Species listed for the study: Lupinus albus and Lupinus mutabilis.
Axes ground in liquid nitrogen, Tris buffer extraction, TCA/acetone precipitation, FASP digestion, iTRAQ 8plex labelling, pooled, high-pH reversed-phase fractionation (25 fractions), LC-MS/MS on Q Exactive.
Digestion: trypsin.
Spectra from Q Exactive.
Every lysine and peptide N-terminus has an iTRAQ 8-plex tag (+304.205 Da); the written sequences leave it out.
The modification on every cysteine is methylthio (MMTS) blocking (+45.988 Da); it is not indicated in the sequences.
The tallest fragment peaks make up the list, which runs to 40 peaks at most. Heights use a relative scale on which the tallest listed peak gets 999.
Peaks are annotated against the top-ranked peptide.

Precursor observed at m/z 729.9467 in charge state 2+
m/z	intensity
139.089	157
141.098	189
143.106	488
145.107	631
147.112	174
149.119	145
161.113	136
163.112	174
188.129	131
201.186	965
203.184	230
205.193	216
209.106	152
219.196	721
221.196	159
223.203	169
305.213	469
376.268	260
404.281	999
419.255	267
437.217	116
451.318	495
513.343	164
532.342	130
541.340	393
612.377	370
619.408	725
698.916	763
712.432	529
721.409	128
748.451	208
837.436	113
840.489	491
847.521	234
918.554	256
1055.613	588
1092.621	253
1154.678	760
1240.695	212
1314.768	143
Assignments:
451.32  y1 +K
619.41  y3 +PA
748.45  y4 +E
847.52  y5 +V
918.55  y6 +A
1055.61  y7 +H
404.28  b1 +V
541.34  b2 +H
612.38  b3 +A
840.49  b5 +VE
513.34  a2
437.22  internal HAVE
305.21  cleaved tag
Top hit: VHAVEPAK
How sure: 99%
Elemental formula: C52[13C]14H111N17[15N]2O17 | Calculated monoisotopic mass: 1457.8816 Da | Matched intensity: 40% | Bonds covered: 6 of 7 | Measured neutral mass: 1457.879 Da